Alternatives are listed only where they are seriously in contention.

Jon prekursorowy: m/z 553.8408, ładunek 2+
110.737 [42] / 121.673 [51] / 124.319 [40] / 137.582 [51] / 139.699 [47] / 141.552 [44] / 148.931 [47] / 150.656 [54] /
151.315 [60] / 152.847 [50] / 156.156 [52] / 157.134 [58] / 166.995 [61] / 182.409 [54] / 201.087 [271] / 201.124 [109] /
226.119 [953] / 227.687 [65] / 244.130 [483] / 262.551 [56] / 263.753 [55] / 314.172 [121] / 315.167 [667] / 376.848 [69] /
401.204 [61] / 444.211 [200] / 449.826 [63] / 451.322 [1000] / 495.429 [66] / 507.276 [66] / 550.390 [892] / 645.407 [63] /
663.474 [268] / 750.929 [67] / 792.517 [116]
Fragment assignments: int AE (201.087) | b3-H2O (226.119) | b3 (244.130) | b4 (315.167) | b5 (444.211) | y1 (451.322) | y3 (663.474) | y4 (792.517)
Candidates, best first:
#1 ATAAEVLK[+304.2071] | strong, 85%
#2 ATAAELVK[+304.2071] | very weak, 5%
Two adjacent residues could be the other way round.
Elemental formula: C43[13C]7H88N10[15N]2O15
Precursor error: +0.3 ppm
Matched intensity: 62%
Residues the ladder does not order: A1-A3, V6-L7

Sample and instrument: This sample is of Mus musculus origin. The sample: strain: Ts65Dn x B6C3F1 offspring; material: cerebral cortex synaptic fraction; extract: Triton-insoluble synaptic fraction. For digestion, trypsin was used. Note that the instrument was Orbitrap Fusion.